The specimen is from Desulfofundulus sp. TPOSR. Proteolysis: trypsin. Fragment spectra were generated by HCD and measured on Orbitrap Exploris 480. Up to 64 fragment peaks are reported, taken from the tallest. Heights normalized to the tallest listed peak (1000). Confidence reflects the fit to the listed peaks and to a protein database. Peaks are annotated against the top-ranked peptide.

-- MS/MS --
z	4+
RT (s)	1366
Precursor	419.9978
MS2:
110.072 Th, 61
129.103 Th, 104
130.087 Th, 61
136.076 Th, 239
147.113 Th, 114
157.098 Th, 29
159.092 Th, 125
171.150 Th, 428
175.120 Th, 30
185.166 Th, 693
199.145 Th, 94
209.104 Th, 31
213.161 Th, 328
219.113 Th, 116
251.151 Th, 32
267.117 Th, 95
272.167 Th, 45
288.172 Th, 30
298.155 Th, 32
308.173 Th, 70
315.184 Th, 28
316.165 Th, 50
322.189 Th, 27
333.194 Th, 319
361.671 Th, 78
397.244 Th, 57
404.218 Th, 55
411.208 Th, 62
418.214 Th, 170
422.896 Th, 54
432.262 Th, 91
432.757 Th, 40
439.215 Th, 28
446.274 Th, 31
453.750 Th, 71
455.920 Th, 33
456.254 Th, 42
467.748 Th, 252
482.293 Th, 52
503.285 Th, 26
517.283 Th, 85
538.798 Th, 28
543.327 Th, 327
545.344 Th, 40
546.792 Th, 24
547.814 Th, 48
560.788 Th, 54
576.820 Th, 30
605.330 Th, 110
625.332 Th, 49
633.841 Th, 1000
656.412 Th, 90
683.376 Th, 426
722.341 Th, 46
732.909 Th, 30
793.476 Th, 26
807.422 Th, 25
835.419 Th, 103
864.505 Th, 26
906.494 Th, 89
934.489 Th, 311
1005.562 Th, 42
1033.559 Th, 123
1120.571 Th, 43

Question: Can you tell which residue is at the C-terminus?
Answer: K, that is, lysine.

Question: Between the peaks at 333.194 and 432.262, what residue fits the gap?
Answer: The residue matching the gap of 99.068 is valine (V), residue mass 99.068.

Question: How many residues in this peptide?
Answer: 16 amino acid residues.

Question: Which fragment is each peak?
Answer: y12++ = 633.841; a2 = 185.166; VV-CO internal = 171.150; y13++ = 683.376; b2 = 213.161; y2 = 333.194; imm. W = 159.092; y1 = 147.113; y11++ = 605.330; y1-H2O = 129.103; VV internal = 199.145; y3 = 432.262; y1-NH3 = 130.087; imm. H = 110.072; y12+++ = 422.896; y2-NH3 = 316.165; y12-NH3++ = 625.332; y13+++ 13C = 456.254; y4 = 545.344; y13+++ = 455.920; HA internal = 209.104; y10++ = 576.820; y14++ = 732.909; VG internal = 157.098; y2-H2O = 315.184; HAL internal = 322.189

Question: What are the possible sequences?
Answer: VLVVGGGGREHALVWK, probability 99%

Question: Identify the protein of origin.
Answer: Phosphoribosylamine--glycine ligase (purD, A0A6N7IU77, Desulfofundulus thermobenzoicus), residues 3 to 18 (other genes whose proteins hold it: 1).

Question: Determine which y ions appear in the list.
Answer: y1, y2, y3, y4, y10, y11, y12, y13 and y14.

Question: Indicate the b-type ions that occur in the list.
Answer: b2.

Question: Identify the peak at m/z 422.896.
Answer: The peak at m/z 422.896 is the ion y12+++, which here means the last 12 residues (GGGGREHALVWK), charge 3+.